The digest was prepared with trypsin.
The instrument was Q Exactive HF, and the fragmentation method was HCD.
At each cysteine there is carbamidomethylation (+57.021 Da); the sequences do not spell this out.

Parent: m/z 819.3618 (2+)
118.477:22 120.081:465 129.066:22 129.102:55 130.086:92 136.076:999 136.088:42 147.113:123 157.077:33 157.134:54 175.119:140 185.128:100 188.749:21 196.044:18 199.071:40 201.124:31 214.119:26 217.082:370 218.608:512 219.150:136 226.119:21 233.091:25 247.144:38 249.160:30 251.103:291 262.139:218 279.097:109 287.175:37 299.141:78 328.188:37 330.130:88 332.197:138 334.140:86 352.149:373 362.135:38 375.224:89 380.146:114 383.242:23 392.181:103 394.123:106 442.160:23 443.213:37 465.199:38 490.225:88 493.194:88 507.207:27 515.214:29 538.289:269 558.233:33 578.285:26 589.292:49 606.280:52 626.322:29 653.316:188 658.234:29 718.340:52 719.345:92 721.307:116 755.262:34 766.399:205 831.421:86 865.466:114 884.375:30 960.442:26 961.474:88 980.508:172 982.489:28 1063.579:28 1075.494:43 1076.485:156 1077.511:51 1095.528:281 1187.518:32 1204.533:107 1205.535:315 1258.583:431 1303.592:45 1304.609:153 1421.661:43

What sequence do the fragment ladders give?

Given a precursor m/z of 819.3618 and a charge of 2+, the neutral mass equals 1636.709 Da.

y-ion series, C-terminus onward, starting at 19.018 (water plus a proton):
y1 147.113: +128.095 = K
y2 262.139: +115.026 = D
y3 375.224: +113.085 = L/I
y4 538.289: +163.065 = Y
y5 653.316: +115.027 = D
y6 766.399: +113.083 = L/I
y7 865.466: +99.067 = V
y8 980.508: +115.042 = D
y9 1095.528: +115.020 = D
y10 1258.583: +163.055 = Y
y11 1421.661: +163.078 = Y
Whole peptide (MH+) minus the last y ion: 216.06 = a gap consistent with D + T, or E + S

b ladder as read from the N-terminus, with a proton (1.007) as the base:
b2 217.082: +216.075 = a gap consistent with D + T, or E + S
b3 380.146: +163.064 = Y
b5 658.234: +278.088 = a gap consistent with D + Y, or M + M(+15.99)

What the steps support is <216.075>YYDDVLDYLDK; they leave the rest open. Leu and Ile weigh the same, so both are written L.

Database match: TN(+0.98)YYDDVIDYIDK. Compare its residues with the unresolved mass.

216.075: TN(+0.98), 216.075 by calculation
Its calculated mass is 1636.714 Da, and the precursor gives 1636.709.

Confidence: 0.98
Annotation: 129.102 -> y1-H2O; 130.086 -> y1-NH3; 136.076 -> imm Y; 147.113 -> y1; 199.071 -> b2-H2O; 217.082 -> b2; 251.103 -> internal-N(+0.98)Y-CO; 262.139 -> y2; 279.097 -> internal-N(+0.98)Y; 328.188 -> internal-DVI; 330.130 -> internal-DDV; 352.149 -> a3; 362.135 -> b3-H2O; 375.224 -> y3; 380.146 -> b3; 392.181 -> internal-IDY; 394.123 -> internal-YDD; 442.160 -> internal-N(+0.98)YY; 443.213 -> internal-DDVI; 493.194 -> internal-YDDV; 507.207 -> internal-DYID; 538.289 -> y4; 653.316 -> y5; 658.234 -> b5; 755.262 -> b6-H2O; 766.399 -> y6; 865.466 -> y7; 980.508 -> y8; 1077.511 -> y9-H2O; 1095.528 -> y9; 1258.583 -> y10; 1421.661 -> y11